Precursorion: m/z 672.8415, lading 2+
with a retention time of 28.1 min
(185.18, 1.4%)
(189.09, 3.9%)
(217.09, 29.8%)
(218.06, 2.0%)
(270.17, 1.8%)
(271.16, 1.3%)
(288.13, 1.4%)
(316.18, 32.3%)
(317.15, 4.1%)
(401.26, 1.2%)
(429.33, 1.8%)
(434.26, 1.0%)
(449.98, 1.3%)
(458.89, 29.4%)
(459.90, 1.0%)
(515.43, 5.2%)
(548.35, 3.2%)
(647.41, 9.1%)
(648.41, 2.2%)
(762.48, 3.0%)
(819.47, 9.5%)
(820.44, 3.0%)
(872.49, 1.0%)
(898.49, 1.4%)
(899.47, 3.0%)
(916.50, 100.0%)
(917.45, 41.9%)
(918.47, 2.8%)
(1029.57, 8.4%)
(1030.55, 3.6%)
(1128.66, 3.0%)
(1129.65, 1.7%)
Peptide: SEVLPGDVNTGTR, probability 99%
Molecular formula: C55H93N17O22; Theoretical neutral mass: 1343.6681 Da; Precursor mass error: +0.3 ppm; Share of listed intensity explained: 94%; Backbone bonds with an ion: 8 of 12; Measured neutral mass: 1343.668 Da; Order not shown by the fragments: S1-E2, T10-R13
Interpreted peaks: a2 (189.09), b2 (217.09), b3 (316.18), b4 (429.33), y4 (434.26), y9(2+) (458.89), y10(2+) (515.43), y5 (548.35), y6 (647.41), y6 iso1 (648.41), y7 (762.48), y8 (819.47), y8 iso1 (820.44), y9-18 (898.49), y9-17 (899.47), y9 (916.50), y9 iso1 (917.45), y10 (1029.57), y10 iso1 (1030.55), y11 (1128.66), y11 iso1 (1129.65)

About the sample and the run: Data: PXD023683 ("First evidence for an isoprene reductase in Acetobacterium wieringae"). Sample conditions: organism: enrichment culture (Acetobacterium wieringae and Comamonas sp.); material: cells; medium: H2/bicarbonate minimal medium; treatment: no isoprene; time: 10 days. Cleavage enzyme: trypsin. Data were collected with HCD fragmentation on Orbitrap Fusion Lumos. Fragment tolerance: 0.5 m/z.